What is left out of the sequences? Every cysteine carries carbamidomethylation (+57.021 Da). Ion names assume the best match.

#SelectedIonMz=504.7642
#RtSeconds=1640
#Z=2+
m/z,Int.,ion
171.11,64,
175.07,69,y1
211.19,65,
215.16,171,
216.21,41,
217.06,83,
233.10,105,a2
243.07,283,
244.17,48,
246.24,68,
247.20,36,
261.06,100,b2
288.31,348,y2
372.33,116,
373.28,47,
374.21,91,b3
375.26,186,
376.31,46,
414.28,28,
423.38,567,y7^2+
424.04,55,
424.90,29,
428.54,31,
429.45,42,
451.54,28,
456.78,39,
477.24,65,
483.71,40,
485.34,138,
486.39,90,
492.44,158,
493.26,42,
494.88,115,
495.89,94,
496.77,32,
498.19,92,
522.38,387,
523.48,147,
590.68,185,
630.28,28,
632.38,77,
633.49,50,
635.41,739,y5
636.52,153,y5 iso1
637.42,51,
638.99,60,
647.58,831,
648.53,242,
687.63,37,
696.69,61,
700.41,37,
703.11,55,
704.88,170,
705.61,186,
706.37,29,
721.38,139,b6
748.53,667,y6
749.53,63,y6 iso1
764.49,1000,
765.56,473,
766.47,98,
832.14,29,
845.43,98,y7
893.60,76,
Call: YPLMSEIR (probable, 95%)
Formula: C45H73N11O13S
Precursor error: +2.8 ppm
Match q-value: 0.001
Protein match: Aldehyde-alcohol dehydrogenase (adhE, A0A136WFY6)
Position in protein: 863-870
Species: Anaerotignum neopropionicum

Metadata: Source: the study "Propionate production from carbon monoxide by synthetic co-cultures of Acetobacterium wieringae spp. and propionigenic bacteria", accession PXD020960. Organisms in this study: Acetobacterium wieringae and Anaerotignum neopropionicum DSM 3847. The digestion used trypsin. Note that the data were acquired on LTQ Orbitrap with CID fragmentation. Expect fragment mass errors of up to 0.5 m/z.